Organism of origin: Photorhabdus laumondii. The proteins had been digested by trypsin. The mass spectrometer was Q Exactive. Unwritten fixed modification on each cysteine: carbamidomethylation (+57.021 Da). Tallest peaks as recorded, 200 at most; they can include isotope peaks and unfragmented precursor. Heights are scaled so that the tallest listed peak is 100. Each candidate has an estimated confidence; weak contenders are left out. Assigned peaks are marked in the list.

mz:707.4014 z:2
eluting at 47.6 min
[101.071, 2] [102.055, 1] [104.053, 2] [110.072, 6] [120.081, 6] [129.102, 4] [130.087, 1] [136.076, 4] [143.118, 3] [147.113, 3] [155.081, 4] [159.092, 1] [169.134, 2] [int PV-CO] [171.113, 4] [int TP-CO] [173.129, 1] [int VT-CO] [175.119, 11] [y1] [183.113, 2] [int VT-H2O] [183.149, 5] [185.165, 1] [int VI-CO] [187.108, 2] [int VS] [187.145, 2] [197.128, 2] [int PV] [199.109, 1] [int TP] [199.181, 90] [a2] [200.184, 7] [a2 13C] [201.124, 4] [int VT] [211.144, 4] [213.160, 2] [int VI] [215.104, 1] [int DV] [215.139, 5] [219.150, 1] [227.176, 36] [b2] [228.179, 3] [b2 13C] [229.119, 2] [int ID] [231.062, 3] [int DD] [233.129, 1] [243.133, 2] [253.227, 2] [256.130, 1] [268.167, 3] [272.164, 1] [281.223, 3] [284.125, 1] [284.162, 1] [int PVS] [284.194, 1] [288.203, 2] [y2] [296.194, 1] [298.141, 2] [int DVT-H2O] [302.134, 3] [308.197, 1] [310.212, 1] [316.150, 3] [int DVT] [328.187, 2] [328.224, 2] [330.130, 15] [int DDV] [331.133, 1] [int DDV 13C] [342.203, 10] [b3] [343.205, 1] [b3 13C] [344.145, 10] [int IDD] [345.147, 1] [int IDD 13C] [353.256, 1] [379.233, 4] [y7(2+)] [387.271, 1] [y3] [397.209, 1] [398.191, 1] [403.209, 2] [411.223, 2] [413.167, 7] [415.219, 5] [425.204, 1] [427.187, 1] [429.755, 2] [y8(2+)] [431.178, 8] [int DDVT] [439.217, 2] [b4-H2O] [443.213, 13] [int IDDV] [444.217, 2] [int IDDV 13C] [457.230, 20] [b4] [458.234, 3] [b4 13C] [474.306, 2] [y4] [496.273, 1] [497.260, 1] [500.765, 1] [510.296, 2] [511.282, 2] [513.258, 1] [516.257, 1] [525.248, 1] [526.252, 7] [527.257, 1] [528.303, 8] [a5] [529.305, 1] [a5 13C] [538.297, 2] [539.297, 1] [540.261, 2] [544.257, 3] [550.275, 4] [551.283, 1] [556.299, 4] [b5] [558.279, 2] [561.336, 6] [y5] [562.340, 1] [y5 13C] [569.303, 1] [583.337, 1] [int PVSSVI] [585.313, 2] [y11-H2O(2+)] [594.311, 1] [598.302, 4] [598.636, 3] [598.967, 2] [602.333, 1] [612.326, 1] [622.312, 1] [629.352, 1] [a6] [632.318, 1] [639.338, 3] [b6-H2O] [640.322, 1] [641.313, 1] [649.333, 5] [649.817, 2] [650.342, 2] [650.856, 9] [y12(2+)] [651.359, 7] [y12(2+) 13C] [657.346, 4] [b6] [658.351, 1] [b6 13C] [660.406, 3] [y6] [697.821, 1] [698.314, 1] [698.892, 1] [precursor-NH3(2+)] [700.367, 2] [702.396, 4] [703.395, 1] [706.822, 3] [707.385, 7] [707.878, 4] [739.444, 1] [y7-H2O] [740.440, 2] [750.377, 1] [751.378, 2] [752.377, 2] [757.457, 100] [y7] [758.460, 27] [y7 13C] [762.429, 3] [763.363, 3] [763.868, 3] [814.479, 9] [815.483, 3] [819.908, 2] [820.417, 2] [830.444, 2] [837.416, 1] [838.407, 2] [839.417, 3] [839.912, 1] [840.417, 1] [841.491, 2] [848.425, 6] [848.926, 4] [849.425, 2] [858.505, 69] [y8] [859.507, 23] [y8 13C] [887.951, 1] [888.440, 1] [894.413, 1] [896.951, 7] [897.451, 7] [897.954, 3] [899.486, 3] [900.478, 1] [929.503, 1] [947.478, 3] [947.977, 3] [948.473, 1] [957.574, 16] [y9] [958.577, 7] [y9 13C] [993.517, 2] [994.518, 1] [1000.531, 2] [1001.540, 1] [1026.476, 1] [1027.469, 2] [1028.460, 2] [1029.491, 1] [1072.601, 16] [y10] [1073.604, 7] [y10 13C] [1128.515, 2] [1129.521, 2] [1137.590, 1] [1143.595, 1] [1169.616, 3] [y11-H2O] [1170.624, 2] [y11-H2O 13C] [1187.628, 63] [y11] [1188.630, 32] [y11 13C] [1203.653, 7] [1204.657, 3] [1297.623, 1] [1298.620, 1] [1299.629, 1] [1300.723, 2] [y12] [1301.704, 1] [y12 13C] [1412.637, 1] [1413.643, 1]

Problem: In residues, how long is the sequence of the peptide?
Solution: 13 residues.

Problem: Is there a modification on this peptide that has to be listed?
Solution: The answer is no.

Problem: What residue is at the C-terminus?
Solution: R, that is, arginine.

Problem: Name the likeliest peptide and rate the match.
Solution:
- LIDDVTPVSSVIR - 0.99
Another precursor seems to contribute: LPPLYQPGPIYR, charge 2, m/z 707.40; its peaks: 211.14 b2, 308.20 b3, 702.40 y6, 830.44 y7, 993.52 y8, 1203.65 y10